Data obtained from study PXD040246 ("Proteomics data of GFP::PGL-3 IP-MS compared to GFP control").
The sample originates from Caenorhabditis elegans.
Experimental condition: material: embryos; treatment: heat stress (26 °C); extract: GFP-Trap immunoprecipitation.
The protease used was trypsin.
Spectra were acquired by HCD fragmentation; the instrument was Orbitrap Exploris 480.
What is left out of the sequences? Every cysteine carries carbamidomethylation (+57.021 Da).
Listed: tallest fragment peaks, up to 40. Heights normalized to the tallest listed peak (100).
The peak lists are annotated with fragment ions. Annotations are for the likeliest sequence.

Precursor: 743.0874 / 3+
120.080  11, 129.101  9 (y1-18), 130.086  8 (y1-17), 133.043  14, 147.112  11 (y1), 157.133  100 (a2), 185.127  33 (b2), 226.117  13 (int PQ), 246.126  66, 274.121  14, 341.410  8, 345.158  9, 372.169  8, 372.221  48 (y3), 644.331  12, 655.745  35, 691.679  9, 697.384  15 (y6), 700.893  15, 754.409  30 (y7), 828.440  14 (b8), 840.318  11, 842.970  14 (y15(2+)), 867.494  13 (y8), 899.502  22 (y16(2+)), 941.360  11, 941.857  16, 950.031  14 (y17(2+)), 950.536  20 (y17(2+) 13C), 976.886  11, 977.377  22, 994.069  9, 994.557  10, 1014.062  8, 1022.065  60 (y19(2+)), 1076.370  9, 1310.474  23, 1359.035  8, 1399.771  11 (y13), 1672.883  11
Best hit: AIGSTIERPPPQLLGPVEPQK
Probability correct: 0.99
Other contenders: nothing close
Mods: none
Elemental formula: C100H167N27O30
Monoisotopic mass: 2226.2372 Da
Explained intensity: 56%
Protein's organism: Caenorhabditis elegans
Residues the ladder does not order: A1-I2, G3-S4, E7-R8, P9-L13, P16-E18, P19-Q20